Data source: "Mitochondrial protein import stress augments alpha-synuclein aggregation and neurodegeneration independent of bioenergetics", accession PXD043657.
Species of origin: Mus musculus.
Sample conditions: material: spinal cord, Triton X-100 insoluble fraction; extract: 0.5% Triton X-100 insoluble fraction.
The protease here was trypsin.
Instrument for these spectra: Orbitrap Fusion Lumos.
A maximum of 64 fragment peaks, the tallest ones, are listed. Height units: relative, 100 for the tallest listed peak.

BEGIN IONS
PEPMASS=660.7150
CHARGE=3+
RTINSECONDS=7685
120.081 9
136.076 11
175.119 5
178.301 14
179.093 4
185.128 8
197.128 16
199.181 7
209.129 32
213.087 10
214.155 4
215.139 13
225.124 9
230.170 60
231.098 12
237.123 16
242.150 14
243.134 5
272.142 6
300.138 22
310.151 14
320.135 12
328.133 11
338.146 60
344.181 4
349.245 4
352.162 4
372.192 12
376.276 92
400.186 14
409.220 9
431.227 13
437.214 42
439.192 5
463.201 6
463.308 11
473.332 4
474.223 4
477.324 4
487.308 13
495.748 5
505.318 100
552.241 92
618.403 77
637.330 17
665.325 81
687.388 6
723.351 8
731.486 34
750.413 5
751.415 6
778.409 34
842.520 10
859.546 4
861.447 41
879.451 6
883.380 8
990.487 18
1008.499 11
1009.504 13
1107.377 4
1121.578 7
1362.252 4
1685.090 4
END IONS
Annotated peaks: int LT-H2O (197.13), int TE-H2O (213.09), int LQ-CO (214.16), int LT (215.14), int EL-H2O (225.12), tag ion (230.17), int TE (231.10), int LQ (242.15), int EL (243.13), a3+ (310.15), b3-H2O+ (320.14), b3+ (338.15), int LTE (344.18), int HVD (352.16), y1+ (376.28), a4+ (409.22), b8-H2O++ (431.23), b4+ (437.21), int SHVD (439.19), y2-H2O+ (487.31), b9-H2O++ (495.75), y2+ (505.32), b5+ (552.24), y3+ (618.40), a6+ (637.33), b6+ (665.33), y4+ (731.49), a7+ (750.41), b7+ (778.41), y5-NH3+ (842.52), y5+ (859.55), b8-H2O+ (861.45), b8+ (879.45), b9-H2O+ (990.49), b9+ (1008.50), b9+ iso1 (1009.50), b10+ (1121.58)
First choice: [+42.0106]-ASHVDLLTELQLLEK[+229.1629], probability 0.99
Formula: C86[13C]4H151N20[15N]O28; Monoisotopic mass: 1979.1142 Da; Explained intensity: 80%; Cleavages seen: 12 of 14; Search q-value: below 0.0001; Species: Mus musculus; Neutral mass: 1979.123 Da